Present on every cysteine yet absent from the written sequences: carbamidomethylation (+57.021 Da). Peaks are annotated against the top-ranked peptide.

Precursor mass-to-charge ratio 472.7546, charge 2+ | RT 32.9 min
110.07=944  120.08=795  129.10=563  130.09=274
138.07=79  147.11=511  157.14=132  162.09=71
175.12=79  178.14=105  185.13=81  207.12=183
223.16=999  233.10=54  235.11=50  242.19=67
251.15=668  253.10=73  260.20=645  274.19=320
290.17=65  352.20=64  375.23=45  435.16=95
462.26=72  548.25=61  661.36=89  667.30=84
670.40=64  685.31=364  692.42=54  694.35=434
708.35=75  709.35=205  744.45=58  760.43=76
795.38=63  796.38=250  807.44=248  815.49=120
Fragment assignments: y1 at 147.11 | y2 at 260.20 | y3 at 375.23 | y4 at 462.26 | y6 at 694.35 | y7 at 807.44 | b2 at 251.15 | b3 at 352.20 | b6 at 685.31 | y1-H2O at 129.10 | y1-NH3 at 130.09 | y2-H2O at 242.19 | b6-H2O at 667.30 | a2 at 223.16 | int TM at 233.10 | int TMSD at 435.16 | imm. H at 110.07
First choice: HITMSDLK - secure, 99%
Modified residues: none; Calculated mass: 943.4797 Da; Share of listed intensity explained: 66%; Bond coverage: 7 of 7; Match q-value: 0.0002; Taxon: Brochothrix thermosphacta; Measured neutral mass: 943.495 Da

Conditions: Experimental condition: material: bacterial cells; medium: meat simulation medium; time: exponential growth phase. Digestion enzyme: trypsin. Spectra were acquired by HCD fragmentation; the instrument was Q Exactive HF-X.